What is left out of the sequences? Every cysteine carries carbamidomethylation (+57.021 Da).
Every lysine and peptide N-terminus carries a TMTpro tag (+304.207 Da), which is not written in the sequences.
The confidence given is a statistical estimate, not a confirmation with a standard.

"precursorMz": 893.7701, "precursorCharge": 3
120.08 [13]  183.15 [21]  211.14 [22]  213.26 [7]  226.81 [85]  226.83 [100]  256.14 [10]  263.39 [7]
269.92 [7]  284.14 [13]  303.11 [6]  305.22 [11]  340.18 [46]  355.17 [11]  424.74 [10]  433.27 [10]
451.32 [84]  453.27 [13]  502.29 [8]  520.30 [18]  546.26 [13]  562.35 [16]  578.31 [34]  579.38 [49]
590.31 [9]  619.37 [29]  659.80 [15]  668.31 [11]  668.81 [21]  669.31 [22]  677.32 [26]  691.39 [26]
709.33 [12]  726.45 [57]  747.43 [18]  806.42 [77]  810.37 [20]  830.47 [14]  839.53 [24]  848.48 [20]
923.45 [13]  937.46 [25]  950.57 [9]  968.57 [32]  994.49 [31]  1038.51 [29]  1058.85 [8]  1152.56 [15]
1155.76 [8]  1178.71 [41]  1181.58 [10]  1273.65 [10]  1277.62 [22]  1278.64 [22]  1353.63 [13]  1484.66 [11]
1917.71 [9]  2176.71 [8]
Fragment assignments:
y5: 546.26
y6: 709.33
y6++: 355.17
y7: 810.37
y8: 923.45
y9: 994.49
y11: 1277.62
b1: 433.27
b2: 520.30
b3: 619.37
b4: 747.43
b5: 848.48
b8: 1273.65
b2-H2O: 502.29
b5-H2O: 830.47
Imm-F: 120.08
whole tag: 305.22
y11 isotope: 1278.64
Interpretation: QSVQTYFDEPWALTYANADR
Estimated confidence: high
Mods: only the fixed ones
Formula: C115[13C]7H176N28[15N]2O38
Calculated mass: 2678.2937 Da
Mass error: -2.0 ppm
Explained intensity: 22%
Bonds covered: 12 of 19
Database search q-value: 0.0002

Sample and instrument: Proteolytic enzyme: trypsin. MS used: Orbitrap Fusion Lumos.